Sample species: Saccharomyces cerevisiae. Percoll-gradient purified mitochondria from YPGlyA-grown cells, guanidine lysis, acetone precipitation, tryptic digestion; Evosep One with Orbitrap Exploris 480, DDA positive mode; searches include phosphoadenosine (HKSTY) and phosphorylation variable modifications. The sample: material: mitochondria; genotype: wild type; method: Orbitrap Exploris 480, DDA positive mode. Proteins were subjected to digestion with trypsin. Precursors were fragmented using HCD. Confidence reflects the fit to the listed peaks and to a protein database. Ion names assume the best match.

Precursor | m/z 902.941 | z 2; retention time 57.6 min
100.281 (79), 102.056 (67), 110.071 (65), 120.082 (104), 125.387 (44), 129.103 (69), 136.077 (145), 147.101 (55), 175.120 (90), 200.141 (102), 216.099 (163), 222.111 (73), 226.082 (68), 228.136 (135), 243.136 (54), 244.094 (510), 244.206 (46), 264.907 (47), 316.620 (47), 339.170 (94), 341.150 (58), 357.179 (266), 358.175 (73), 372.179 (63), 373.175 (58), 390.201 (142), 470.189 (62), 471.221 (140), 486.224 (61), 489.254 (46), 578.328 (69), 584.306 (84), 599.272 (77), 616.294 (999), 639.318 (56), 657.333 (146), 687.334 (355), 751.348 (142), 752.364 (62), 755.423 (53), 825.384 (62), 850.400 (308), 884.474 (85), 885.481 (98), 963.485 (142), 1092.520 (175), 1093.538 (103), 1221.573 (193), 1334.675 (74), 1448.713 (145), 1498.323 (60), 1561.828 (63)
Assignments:
- 102.056: immonium E
- 129.103: y_1-H2O
- 136.077: immonium Y
- 200.141: internal-LN-CO
- 216.099: a_2
- 226.082: b_2-H2O
- 228.136: internal-LN
- 243.136: internal-EL
- 244.094: b_2
- 339.170: b_3-H2O
- 341.150: internal-PEN
- 357.179: b_3
- 372.179: internal-LEE
- 373.175: y_3-NH3
- 390.201: y_3
- 470.189: internal-PENE
- 471.221: b_4
- 486.224: internal-NLEE
- 584.306: b_5
- 599.272: y_5-NH3
- 616.294: y_5
- 687.334: y_6
- 850.400: y_7
- 963.485: y_8
- 1092.520: y_9
- 1221.573: y_10
- 1448.713: y_12
Possible identities:
1. NELNLEELYAPENEK: 0.99
Modifications: none
Formula: C78H121N19O30
Intensity explained: 72%
Backbone bonds with an ion: 10 of 14
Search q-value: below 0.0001
Protein match: ATPase synthesis protein 25, mitochondrial (ATP25, Q03153)
Observed mass: 1803.867 Da
Residues the ladder does not order: N1-E2, P11-E12, N13-K15